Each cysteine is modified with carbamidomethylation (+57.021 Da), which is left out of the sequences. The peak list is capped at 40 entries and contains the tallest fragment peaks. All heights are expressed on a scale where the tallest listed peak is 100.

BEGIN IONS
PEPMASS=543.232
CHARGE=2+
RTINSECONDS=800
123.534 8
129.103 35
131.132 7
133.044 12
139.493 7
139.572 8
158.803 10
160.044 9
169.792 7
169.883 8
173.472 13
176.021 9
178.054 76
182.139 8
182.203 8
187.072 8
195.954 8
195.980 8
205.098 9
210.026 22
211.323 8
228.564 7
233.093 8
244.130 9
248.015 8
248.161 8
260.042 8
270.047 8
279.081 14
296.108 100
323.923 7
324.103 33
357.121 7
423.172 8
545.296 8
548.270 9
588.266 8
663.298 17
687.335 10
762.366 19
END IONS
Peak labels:
m/z 548.27: y(5)
m/z 663.30: y(6)
m/z 762.37: y(7)
m/z 324.10: b(2)
m/z 423.17: b(3)
m/z 187.07: y(2)-NH3
m/z 133.04: a(1)
m/z 296.11: a(2)
Best hit: CYVDTDKQG 65% or something unlisted 35%

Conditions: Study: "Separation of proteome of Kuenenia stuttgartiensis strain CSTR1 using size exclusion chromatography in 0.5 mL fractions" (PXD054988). This sample is of Candidatus Kuenenia stuttgartensis origin. Experimental condition: run type: fraction series; strain: CSTR1; material: cell extract; extract: size exclusion fraction F18 (0.5 mL); fraction: F18. Proteins were proteolysed with trypsin. Fragment spectra were generated by HCD and measured on Orbitrap Fusion.